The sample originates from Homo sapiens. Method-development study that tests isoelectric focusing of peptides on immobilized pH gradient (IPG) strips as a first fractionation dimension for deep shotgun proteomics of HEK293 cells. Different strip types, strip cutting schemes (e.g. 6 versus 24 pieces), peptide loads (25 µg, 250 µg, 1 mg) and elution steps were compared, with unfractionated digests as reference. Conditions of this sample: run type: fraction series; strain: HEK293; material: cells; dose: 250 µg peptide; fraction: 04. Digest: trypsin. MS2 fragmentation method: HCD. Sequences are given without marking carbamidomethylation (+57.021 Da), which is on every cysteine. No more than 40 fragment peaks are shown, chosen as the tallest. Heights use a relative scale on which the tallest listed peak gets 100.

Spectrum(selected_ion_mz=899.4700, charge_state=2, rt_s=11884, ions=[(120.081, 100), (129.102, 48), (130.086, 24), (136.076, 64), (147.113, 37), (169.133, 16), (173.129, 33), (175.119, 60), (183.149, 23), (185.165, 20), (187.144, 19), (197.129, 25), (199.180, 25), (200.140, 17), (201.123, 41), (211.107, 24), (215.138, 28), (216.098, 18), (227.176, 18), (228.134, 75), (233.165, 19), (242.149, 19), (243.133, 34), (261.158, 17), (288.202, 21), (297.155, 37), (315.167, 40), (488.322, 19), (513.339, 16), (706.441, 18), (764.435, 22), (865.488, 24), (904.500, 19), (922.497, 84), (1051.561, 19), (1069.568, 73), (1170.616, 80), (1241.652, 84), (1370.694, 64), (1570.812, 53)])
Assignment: VQSLQ[Deamidated]ATFGTFESILR
Probability: 0.99
Modified residues: deamidation on Q5
Formula: C81H128N20O26
Mass error: -3.0 ppm
Stretches of unproven order: V1-Q2, G9-T10, F11-E12, S13-I14
Peak assignments:
  120.081 immonium F
  173.129 int. SL-CO
  175.119 y1
  199.180 int. IL-CO
  200.140 a2
  201.123 int. SL
  211.107 b2-NH3
  215.138 int. LQ[Deamidated]-CO
  216.098 int. QS
  227.176 int. IL
  228.134 b2
  243.133 int. LQ[Deamidated]
  288.202 y2
  297.155 b3-H2O
  315.167 b3
  488.322 y4
  764.435 y6
  922.497 y8
  1051.561 y9-H2O
  1069.568 y9
  1170.616 y10
  1241.652 y11
  1370.694 y12
  1570.812 y14